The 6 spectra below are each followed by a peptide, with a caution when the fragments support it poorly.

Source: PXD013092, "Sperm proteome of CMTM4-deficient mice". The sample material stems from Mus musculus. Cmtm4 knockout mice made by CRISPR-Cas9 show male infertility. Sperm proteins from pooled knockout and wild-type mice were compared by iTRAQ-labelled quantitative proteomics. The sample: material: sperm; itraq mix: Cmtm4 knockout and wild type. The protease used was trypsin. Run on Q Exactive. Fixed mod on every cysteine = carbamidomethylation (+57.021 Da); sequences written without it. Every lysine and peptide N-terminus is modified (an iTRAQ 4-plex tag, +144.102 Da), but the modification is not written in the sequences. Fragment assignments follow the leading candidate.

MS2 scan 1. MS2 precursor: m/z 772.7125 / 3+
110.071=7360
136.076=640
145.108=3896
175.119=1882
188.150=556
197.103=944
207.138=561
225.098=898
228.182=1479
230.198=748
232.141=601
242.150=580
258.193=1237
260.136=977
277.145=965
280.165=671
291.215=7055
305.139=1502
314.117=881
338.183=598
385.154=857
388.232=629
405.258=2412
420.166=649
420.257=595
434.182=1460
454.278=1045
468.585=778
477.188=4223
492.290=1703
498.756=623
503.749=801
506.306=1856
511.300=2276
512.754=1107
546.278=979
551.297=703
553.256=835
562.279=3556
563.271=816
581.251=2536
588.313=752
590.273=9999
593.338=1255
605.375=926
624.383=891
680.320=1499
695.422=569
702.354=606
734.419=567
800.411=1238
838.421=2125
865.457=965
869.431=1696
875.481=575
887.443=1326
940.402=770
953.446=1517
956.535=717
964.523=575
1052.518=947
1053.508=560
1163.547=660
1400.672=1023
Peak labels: no ion series assigned
Ranked matches: unidentified

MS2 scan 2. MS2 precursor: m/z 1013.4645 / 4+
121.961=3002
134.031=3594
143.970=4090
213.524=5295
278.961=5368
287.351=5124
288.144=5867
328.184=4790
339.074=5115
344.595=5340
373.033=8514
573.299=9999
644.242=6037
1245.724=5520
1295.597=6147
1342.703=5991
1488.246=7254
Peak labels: no ion series assigned
Ranked matches: no reliable match

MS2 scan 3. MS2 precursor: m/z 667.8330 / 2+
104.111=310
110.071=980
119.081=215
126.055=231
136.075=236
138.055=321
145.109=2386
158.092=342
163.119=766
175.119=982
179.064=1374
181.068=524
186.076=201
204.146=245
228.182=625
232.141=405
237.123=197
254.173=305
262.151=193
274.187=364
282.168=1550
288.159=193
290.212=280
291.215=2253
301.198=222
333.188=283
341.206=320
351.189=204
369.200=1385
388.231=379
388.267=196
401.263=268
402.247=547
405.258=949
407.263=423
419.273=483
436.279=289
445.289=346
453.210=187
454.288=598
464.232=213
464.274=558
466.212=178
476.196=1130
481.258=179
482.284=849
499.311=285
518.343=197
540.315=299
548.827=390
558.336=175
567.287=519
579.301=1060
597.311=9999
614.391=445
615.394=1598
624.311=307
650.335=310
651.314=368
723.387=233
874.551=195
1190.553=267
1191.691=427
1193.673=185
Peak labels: no ion series assigned
Ranked matches: no peptide assigned

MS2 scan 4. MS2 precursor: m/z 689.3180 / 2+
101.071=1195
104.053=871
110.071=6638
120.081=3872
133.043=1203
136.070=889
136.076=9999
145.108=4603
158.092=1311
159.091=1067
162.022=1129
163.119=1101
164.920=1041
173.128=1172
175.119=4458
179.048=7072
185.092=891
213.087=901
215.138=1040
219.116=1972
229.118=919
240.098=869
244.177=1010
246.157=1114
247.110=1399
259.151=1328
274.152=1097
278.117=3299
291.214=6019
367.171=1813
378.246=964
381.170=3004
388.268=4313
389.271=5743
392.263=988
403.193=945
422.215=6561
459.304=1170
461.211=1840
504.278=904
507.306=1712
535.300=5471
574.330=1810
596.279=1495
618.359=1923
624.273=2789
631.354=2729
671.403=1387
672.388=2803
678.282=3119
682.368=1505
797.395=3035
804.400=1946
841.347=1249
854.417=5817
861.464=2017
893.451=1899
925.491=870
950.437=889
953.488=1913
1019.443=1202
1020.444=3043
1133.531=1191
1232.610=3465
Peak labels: no ion series assigned
Ranked matches: unassigned

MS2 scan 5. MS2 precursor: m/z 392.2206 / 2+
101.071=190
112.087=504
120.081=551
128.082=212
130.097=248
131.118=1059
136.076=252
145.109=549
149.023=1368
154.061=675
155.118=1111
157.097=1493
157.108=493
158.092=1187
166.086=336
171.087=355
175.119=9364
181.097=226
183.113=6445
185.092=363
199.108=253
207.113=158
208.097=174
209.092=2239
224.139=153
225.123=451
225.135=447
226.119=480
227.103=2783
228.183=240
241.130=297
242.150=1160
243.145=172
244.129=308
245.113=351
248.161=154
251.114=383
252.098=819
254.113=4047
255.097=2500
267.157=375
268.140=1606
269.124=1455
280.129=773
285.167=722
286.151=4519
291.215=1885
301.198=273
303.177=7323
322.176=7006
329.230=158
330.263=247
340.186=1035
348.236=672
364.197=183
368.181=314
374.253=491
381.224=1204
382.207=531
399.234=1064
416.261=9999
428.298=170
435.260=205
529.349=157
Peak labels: no ion series assigned
Ranked matches: none found

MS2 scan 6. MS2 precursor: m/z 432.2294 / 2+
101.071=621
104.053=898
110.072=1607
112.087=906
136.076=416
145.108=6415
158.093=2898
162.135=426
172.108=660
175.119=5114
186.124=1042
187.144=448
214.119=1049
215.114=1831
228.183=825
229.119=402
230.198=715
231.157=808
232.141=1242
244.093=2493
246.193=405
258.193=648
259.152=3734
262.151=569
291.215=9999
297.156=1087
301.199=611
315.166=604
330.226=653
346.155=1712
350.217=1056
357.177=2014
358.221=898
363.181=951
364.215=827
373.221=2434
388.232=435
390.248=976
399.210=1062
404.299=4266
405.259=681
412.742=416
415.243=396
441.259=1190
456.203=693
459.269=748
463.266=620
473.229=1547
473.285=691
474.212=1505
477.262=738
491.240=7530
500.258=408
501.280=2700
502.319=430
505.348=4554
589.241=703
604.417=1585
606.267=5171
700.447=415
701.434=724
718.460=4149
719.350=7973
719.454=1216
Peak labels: no ion series assigned
Ranked matches: unknown